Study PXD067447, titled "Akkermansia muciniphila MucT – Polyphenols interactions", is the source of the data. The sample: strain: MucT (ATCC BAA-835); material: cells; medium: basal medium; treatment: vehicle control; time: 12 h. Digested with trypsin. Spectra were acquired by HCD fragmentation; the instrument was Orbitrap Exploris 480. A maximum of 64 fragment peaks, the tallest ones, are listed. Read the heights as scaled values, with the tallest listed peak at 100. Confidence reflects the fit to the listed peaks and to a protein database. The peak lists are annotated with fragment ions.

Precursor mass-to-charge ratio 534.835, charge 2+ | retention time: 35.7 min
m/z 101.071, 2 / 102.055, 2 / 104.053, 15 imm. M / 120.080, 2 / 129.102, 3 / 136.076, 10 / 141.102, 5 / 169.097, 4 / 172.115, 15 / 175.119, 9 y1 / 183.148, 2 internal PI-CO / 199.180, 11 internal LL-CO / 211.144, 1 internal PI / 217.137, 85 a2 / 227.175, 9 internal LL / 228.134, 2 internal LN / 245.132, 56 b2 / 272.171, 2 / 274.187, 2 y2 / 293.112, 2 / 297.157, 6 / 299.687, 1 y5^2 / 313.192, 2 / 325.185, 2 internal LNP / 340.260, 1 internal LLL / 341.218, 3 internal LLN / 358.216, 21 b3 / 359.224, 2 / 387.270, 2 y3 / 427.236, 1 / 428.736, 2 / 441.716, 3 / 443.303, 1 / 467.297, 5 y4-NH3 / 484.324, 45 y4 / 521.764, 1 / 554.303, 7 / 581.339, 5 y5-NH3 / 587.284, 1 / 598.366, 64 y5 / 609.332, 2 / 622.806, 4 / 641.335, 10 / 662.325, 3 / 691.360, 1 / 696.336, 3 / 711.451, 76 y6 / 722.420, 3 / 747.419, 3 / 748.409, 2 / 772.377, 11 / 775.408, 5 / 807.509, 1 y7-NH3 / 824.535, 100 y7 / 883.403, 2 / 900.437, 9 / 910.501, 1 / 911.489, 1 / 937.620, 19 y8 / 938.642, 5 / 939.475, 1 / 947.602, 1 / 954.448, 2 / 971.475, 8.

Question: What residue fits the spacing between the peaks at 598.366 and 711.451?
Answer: The step is 113.085; leucine or isoleucine (L/I) has residue mass 113.084 and matches it.

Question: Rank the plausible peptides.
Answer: MLLLNPIVR [near certain, 99%]

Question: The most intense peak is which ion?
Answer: You are looking at y7 at m/z 824.535, which corresponds to the last 7 residues (LLNPIVR), charge 1+.

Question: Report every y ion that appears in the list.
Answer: y1, y2, y3, y4, y5, y6, y7 and y8.

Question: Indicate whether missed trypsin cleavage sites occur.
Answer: No missed cleavages.

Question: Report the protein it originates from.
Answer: DUF374 domain-containing protein (Amuc_1640, B2UM16), residues 1 to 9.